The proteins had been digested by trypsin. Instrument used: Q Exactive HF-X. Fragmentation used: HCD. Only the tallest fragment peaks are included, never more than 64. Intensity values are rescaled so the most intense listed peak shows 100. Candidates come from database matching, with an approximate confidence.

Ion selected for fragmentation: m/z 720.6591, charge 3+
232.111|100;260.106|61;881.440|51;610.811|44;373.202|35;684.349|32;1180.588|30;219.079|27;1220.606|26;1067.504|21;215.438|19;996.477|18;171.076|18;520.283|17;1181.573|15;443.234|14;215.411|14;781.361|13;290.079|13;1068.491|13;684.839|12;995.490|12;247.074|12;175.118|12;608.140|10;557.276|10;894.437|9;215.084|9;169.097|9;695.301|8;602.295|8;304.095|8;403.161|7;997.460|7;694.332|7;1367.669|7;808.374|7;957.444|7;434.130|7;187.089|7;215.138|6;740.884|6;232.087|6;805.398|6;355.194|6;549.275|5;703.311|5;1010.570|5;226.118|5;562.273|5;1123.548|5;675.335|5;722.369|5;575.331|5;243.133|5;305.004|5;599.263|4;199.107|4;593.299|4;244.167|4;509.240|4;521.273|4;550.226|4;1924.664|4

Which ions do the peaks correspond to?
175.118: y1 +R
443.234: y4 +PNG
557.276: y5 +N
694.332: y6 +H
781.361: y7 +S
894.437: y8 +L
995.490: y9 +T
1123.548: y10 +Q
562.273: y10^2+
1220.606: y11 +P
610.811: y11^2+
1367.669: y12 +F
684.349: y12^2+
740.884: y13^2+ +I
805.398: y14^2+ +E
957.444: y17^2+ +GSC(cam)
247.074: b2 +DM
304.095: b3 +G
602.295: y11-NH3^2+
675.335: y12-H2O^2+
219.079: a2
403.161: internal C(cam)EI
434.130: internal GSC(cam)E
550.226: internal C(cam)EIF

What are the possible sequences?
DMGSC(cam)EIFPQTLSHNPNGR
Probability correct: 0.99

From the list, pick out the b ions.
b2 and b3.